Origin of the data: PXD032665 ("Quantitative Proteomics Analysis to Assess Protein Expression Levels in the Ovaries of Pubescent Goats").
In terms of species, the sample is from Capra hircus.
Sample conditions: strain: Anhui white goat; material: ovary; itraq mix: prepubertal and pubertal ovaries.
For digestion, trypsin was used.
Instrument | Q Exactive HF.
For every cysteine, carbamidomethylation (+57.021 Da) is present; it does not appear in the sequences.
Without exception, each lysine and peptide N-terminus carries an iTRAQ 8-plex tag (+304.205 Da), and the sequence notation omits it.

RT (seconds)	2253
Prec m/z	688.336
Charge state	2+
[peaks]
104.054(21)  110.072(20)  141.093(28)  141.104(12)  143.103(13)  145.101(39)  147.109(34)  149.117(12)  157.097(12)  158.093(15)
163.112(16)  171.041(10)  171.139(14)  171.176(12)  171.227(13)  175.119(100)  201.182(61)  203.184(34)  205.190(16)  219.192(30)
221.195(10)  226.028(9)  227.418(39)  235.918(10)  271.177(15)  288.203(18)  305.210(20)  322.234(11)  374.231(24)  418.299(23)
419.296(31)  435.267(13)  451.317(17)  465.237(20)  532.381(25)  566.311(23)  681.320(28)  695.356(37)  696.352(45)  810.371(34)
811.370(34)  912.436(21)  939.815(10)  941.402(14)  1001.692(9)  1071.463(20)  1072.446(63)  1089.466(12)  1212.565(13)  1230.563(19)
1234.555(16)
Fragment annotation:
mz,ion
175.12,y1
695.36,y5
810.37,b4
811.37,b4 13C
681.32,b3
566.31,y4
104.05,M immonium
465.24,b1
288.20,y2
158.09,y1-NH3
271.18,y2-NH3
941.40,b5
435.27,y3
Likeliest peptide: CTDEMFLR
Conf.: confident, 99%
Modifications: only the fixed ones
Explained intensity: 31%
Cleavages seen: 6 of 7
Taxon: Capra hircus
Precursor neutral mass: 1374.657 Da
Order not shown by the fragments: T2-D3